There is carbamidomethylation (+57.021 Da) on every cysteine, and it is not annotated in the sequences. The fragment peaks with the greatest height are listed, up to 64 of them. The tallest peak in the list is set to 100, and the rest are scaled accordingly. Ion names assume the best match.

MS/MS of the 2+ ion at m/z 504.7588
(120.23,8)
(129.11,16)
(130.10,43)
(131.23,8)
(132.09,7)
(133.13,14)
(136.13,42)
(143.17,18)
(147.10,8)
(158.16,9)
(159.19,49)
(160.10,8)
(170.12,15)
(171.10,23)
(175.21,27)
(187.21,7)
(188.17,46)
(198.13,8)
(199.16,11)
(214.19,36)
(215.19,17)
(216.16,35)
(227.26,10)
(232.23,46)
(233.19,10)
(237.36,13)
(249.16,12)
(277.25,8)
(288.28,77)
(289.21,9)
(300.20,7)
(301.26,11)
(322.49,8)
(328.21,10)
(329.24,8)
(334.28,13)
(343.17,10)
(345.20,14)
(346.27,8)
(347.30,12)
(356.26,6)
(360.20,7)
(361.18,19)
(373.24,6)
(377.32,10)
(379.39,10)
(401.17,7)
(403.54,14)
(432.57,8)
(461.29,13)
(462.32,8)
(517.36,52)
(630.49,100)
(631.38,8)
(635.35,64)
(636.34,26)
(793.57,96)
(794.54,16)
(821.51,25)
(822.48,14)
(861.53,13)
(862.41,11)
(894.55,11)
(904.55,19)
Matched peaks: 175.21 (y1 +R) | 288.28 (y2 +L) | 517.36 (y4 +ND) | 630.49 (y5 +L) | 793.57 (y6 +Y) | 894.55 (y7 +T) | 216.16 (b2 +NT) | 158.16 (y1-NH3) | 198.13 (b2-H2O) | 199.16 (b2-NH3) | 361.18 (b3-H2O) | 188.17 (a2) | 136.13 (imm Y) | 631.38 (y5 13C) | 794.54 (y6 13C)
Peptide call: NTYLNDLR, very strong, 99%
Calculated mass: 1007.5036 Da
Mass error: -0.6 ppm
Explained intensity: 43%
Organism: Deinococcus radiodurans
Neutral mass: 1007.503 Da
Order taken from the database: N5-D6

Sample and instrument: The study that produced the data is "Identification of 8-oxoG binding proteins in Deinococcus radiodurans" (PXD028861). The biological material was derived from Deinococcus radiodurans R1 = ATCC 13939 = DSM 20539. Sample conditions: strain: R1 (ATCC 13939); material: whole-cell lysate; genotype: wild type; treatment: 8-oxoG-modified RNA bait; medium: TGY; time: harvested at OD600 0.8; extract: RNA affinity pull-down eluate. The protein sample was treated with trypsin for digestion. The fragmentation method was HCD. Fragment masses are of low resolution, good to about 0.5 m/z.